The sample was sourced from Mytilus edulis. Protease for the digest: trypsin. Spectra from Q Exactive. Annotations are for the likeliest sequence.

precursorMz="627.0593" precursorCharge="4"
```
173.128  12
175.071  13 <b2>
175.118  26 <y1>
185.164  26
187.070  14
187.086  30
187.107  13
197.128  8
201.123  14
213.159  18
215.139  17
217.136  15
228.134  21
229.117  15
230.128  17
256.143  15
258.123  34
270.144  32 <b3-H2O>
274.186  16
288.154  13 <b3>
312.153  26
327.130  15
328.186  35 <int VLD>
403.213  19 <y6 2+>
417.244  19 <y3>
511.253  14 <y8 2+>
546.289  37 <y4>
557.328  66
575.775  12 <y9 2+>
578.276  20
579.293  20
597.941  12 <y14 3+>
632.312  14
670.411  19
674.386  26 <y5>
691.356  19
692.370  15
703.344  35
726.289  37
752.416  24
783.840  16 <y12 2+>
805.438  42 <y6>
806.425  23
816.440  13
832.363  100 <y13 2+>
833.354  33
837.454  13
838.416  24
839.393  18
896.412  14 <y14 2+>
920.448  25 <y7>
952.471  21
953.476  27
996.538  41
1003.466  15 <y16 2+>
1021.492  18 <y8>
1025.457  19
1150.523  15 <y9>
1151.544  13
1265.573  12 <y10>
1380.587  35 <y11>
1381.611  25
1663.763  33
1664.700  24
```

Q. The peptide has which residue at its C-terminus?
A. Arginine [R].

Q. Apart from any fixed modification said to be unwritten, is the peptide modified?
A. None.

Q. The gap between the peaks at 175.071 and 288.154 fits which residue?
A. Here the gap is 113.083, a match for leucine or isoleucine (L/I) with its residue mass of 113.084.

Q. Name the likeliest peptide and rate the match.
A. SSIVLDVKPWDDETDMKELER
Estimated confidence: very high, 99%

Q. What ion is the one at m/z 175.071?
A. m/z 175.071 represents b2, namely the first 2 residues (SS), charge 1+.

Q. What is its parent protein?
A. EEF1D (MEDL_4208, A0A8S3Q0I9), residues 128 to 148.

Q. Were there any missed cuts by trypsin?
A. 1 altogether: after K17.

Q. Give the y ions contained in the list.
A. y1, y3, y4, y5, y6, y7, y8, y9, y10, y11, y12, y13, y14 and y16.